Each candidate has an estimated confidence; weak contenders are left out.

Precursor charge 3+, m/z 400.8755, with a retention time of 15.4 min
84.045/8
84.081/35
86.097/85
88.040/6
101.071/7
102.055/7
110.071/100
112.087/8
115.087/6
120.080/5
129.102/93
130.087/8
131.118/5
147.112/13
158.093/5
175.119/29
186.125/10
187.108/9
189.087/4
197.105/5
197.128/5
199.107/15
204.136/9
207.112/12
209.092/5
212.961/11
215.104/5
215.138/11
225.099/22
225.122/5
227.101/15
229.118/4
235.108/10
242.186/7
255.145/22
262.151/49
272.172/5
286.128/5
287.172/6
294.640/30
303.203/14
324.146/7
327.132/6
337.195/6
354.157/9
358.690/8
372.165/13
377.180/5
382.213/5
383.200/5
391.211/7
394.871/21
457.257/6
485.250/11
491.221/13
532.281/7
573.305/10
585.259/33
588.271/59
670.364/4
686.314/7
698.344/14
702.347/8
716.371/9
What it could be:
1. HSFIKPNDSR 0.99
Bond coverage: 9 of 9
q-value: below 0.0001
Observed mass: 1199.605 Da
Residues whose order the peaks leave open: none
Assignments: {"110.071": "imm. H", "86.097": "imm. L/I", "588.271": "y5", "262.151": "y2", "84.081": "imm. K-17", "294.640": "y5^2+", "175.119": "y1", "225.099": "b2", "394.871": "precursor-18^3+", "372.165": "b3", "491.221": "y4", "207.112": "int. SF-28", "485.250": "b4", "235.108": "int. SF", "716.371": "y6", "354.157": "b3-18", "358.690": "y6^2+", "112.087": "imm. R-17", "242.186": "int. IK", "532.281": "y9^2+", "88.040": "imm. D", "457.257": "a4", "327.132": "int. PND", "158.093": "y1-17", "197.105": "a2", "377.180": "y3", "286.128": "y5-17^2+", "120.080": "imm. F"}

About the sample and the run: Material from Bos taurus was analysed. Recorded for this sample: strain: German Holstein; material: kidney cortex and medulla; medium: total mixed ration, 15% crude protein. The proteins underwent trypsin digestion. MS/MS acquired on Q Exactive HF.